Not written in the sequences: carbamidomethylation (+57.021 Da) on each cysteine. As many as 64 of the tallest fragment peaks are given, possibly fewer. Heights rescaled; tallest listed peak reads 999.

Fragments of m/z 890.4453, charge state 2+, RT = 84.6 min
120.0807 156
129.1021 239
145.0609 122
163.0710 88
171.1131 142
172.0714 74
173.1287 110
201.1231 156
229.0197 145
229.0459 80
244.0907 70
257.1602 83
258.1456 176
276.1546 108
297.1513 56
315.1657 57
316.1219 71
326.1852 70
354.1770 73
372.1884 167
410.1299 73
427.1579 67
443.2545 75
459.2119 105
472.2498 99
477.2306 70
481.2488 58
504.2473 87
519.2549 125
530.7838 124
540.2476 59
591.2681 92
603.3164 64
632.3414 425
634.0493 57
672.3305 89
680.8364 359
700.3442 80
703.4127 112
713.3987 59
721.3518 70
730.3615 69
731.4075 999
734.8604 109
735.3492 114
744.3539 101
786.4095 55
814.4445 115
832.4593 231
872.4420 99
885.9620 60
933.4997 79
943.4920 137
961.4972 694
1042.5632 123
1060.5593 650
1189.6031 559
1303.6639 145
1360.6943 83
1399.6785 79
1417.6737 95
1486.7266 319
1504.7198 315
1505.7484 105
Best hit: KGADFLVTEVENGGSLGS
ID confidence: 99%
Elemental formula: C76H122N20O29 | Mass error: +4.1 ppm | Share of listed intensity explained: 82% | Bond coverage: 14 of 17
Marked peaks:
| m/z | ion |
|---|---|
| 120.08 | imm(F) |
| 145.06 | y2-H2O |
| 163.07 | y2 |
| 171.11 | int LG |
| 172.07 | int NG |
| 173.13 | int VT-CO |
| 201.12 | int VT |
| 244.09 | int EN |
| 257.16 | b3 |
| 258.15 | y3-H2O |
| 276.15 | y3 |
| 315.17 | int GGSL |
| 316.12 | int NGGS |
| 354.18 | b4-H2O |
| 372.19 | b4 |
| 459.21 | y6-H2O |
| 472.25 | b9-H2O 2+ |
| 477.23 | y6 |
| 481.25 | b9 2+ |
| 519.25 | b5 |
| 530.78 | b10 2+ |
| 591.27 | y7 |
| 632.34 | b6 |
| 672.33 | b13-NH3 2+ |
| 680.84 | b13 2+ |
| 700.34 | b14-H2O 2+ |
| 703.41 | a7 |
| 713.40 | b7-H2O |
| 731.41 | b7 |
| 744.35 | b15-NH3 2+ |
| 814.44 | b8-H2O |
| 832.46 | b8 |
| 933.50 | a9 |
| 943.49 | b9-H2O |
| 961.50 | b9 |
| 1042.56 | b10-H2O |
| 1060.56 | b10 |
| 1189.60 | b11 |
| 1303.66 | b12 |
| 1360.69 | b13 |
| 1399.68 | b14-H2O |
| 1417.67 | b14 |
| 1486.73 | b15-H2O |
| 1504.72 | b15 |

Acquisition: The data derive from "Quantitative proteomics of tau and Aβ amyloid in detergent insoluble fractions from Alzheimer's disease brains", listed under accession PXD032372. Species: Homo sapiens. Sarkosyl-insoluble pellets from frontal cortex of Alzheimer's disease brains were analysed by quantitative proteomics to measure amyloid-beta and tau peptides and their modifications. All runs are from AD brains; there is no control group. Sample details: material: frontal cortex; clinical group: Alzheimer's disease. Peptides were produced with Lys-N as the protease. Spectra from Orbitrap Eclipse, fragmentation method HCD.